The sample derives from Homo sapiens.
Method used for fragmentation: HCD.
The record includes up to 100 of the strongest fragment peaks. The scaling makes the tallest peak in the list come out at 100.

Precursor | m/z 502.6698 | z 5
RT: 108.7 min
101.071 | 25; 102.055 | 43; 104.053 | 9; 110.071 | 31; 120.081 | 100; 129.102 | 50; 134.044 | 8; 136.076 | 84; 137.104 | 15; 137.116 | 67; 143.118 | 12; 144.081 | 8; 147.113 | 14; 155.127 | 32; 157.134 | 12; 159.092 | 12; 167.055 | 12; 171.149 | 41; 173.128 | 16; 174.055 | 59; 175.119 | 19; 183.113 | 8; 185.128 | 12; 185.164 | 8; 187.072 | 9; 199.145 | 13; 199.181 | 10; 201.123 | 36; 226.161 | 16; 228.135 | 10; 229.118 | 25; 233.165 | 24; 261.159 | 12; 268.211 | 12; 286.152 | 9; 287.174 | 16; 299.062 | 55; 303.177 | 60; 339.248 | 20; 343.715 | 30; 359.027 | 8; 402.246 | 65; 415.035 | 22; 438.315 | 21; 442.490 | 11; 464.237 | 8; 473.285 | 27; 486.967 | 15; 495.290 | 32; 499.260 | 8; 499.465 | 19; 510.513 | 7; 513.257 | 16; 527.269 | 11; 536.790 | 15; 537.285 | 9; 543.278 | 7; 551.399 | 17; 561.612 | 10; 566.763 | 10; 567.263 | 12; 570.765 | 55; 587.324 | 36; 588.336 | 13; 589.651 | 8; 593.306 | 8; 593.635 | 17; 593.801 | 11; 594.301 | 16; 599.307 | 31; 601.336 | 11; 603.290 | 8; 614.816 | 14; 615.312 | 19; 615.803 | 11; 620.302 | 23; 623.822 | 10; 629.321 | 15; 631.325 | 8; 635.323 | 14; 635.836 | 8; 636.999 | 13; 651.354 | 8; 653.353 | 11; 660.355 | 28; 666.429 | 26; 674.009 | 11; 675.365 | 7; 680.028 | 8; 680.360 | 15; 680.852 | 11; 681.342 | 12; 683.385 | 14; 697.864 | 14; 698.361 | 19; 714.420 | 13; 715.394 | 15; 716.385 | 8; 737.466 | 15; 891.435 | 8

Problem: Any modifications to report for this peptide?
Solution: No, none.

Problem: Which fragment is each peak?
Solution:
| m/z | ion |
|---|---|
| 175.119 | y1 +R |
| 303.177 | y2 +Q |
| 402.246 | y3 +V |
| 473.285 | y4 +A |
| 587.324 | y5 +N |
| 715.394 | y6 +Q |
| 680.852 | y12²⁺ |
| 561.612 | y15³⁺ +NAH |
| 599.307 | y16³⁺ +L |
| 636.999 | y17³⁺ +L |
| 601.336 | b5 |
| 714.420 | b6 +L |
| 286.152 | y2-NH3 |
| 698.361 | y6-NH3 |
| 653.353 | b12-H2O²⁺ |
| 499.260 | precursor-NH3⁵⁺ |
| 101.071 | Imm-Q |
| 102.055 | Imm-E |
| 110.071 | Imm-H |
| 120.081 | Imm-F |
| 499.465 | precursor-NH3⁵⁺+i |

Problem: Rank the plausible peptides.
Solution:
- PKVEFLLNAHSSKDEVQNAVQR (fairly confident)

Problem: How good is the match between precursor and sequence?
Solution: The calculated m/z equals 502.6690; accordingly, the error equals +1.6 ppm.

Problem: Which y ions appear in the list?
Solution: y1, y2, y3, y4, y5, y6, y12, y15, y16 and y17.